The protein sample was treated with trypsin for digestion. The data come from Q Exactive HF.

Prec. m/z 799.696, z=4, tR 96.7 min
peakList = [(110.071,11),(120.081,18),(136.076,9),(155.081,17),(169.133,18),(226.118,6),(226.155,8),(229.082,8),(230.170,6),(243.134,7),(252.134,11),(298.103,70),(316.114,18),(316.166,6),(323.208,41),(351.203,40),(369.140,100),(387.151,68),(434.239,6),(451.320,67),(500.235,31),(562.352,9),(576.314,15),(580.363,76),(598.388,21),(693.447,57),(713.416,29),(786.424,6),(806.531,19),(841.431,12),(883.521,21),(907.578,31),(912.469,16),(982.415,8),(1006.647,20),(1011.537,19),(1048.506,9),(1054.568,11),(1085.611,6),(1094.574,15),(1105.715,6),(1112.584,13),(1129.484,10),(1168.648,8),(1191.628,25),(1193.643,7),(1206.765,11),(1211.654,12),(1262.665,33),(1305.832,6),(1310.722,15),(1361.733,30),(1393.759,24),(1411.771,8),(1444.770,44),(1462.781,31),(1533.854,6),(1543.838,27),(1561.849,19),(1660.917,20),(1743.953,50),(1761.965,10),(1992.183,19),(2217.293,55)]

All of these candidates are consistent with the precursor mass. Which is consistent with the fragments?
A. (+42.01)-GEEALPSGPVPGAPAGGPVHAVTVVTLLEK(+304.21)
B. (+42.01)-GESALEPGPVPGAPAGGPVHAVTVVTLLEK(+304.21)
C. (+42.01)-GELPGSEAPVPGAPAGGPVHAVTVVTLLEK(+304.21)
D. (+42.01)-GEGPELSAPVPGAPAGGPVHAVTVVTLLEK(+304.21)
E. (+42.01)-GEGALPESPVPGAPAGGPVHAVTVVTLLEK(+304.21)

B. Matched ions (b and y): 12 for A, 15 for B, 12 for C, 12 for D and 12 for E.

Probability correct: 0.99
What each peak is:
451.320,y1
580.363,y2
693.447,y3
806.531,y4
907.578,y5
1006.647,y6
1105.715,y7
1206.765,y8
1305.832,y9
1992.183,y17
2217.293,y20
229.082,b2
316.114,b3
387.151,b4
500.235,b5
562.352,y2-H2O
298.103,b3-H2O
369.140,b4-H2O
155.081,PG internal
226.118,PGA internal
243.134,LE internal
252.134,PGP internal
351.203,PGPV internal
110.071,H immonium